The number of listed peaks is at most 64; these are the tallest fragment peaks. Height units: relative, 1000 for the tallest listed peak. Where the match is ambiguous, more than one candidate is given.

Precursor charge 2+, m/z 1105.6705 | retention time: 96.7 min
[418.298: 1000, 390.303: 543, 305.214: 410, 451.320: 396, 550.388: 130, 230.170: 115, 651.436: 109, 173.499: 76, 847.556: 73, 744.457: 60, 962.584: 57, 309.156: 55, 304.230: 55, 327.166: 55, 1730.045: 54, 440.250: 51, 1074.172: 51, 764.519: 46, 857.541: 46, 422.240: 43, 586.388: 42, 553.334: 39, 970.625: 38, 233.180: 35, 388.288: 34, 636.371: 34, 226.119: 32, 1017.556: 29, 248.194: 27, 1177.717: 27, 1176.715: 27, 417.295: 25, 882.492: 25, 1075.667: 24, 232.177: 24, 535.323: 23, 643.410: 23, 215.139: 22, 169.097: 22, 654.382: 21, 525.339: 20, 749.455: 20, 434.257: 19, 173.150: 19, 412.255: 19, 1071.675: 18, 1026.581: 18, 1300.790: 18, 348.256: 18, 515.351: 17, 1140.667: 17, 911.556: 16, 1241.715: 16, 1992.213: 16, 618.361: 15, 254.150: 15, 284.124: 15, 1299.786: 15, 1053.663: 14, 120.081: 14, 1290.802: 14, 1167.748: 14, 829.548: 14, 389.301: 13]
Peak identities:
451.320: y1 +K[TMTpro]
550.388: y2 +V
651.436: y3 +T
764.519: y4 +L
911.556: y5 +M[Oxidation]
1026.581: y6 +D
418.298: b1 +[TMTpro]-I
515.351: b2 +P
586.388: b3 +A
643.410: b4 +G
744.457: b5 +T
857.541: b6 +I
970.625: b7 +L
1071.675: b8 +T
1299.786: b10 +LD
847.556: y5-CH4SO
962.584: y6-CH4SO
1075.667: y7-CH4SO
1176.715: y8-CH4SO
1053.663: b8-H2O
390.303: a1
829.548: a6
169.097: internal PA
215.139: internal TI
226.119: internal PAG
327.166: internal PAGT
440.250: internal PAGTI
553.334: internal PAGTIL
305.214: whole tag
1177.717: y8-CH4SO+i
1300.790: b10+i
Hits:
1. [TMTpro]-IPAGTILTLDM[Oxidation]LTVK[TMTpro] 0.99
Molecular formula: C88[13C]14H178N18[15N]4O28S
Monoisotopic mass: 2209.3253 Da
Explained intensity: 77%
Cleavages seen: 14 of 14
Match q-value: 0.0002
Residues the ladder does not order: none

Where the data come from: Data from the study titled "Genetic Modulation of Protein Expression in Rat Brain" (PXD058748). Species of origin: Rattus norvegicus. The sample: material: whole brain. The digest was prepared with trypsin. Run on Orbitrap Fusion, fragmented with HCD.